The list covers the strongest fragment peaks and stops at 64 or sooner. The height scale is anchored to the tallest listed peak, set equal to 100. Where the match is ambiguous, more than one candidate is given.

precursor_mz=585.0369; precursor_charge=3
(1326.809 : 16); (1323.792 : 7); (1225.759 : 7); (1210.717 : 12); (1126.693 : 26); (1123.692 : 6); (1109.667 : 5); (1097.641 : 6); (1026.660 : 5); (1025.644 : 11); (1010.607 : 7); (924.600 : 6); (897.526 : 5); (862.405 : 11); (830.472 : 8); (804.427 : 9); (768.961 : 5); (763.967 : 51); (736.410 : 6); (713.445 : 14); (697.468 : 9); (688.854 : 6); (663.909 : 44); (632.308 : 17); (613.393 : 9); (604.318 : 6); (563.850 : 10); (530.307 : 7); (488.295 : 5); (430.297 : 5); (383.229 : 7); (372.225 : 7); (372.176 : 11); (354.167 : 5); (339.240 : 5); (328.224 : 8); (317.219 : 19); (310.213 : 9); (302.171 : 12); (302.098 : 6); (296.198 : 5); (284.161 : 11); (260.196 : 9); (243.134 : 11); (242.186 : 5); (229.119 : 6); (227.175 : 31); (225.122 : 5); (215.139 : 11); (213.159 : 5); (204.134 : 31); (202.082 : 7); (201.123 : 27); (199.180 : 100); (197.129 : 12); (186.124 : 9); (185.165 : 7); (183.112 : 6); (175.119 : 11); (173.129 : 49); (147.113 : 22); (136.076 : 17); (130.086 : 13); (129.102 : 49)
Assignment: LITVTVTTARPGIIIGK
How sure: almost certain, 99%
Not ruled out: none in contention
Molecular formula: C80H145N21O22
Theoretical neutral mass: 1752.0873 Da
Error: +0.9 ppm
Bond coverage: 12 of 16
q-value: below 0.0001
Measured neutral mass: 1752.089 Da
Residues the ladder does not order: A9-G12
Labelled peaks: y1 +K (147.113); y2 +G (204.134); y3 +I (317.219); y9 (924.600); y10 +T (1025.644); y11 +T (1126.693); y11 2+ (563.850); y12 +V (1225.759); y13 +T (1326.809); y13 2+ (663.909); y14 2+ +V (713.445); y15 2+ +T (763.967); b2 +LI (227.175); b3 +T (328.224); b12 (1210.717); b13 +I (1323.792); y1-H2O (129.102); y1-NH3 (130.086); y2-H2O (186.124); y11-NH3 (1109.667); b3-H2O (310.213); a2 (199.180); int TV-CO (173.129); int TV-H2O (183.112); int IT-H2O (197.129); int TV (201.123); int IT (215.139); int TVT-H2O (284.161); int TVT (302.171)

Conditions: The biological material was derived from Maribacter sp. MAR_2009_72. Sample conditions: strain: MAR_2009_72 (DSM 29384); material: cells; medium: HaHa_100V with 0.3 g/L casamino acids; treatment: galactose; dose: 2 g/L; time: harvest at OD600 0.25. enzyme=trypsin. For these measurements the instrument was Q Exactive HF and fragmentation was done by HCD.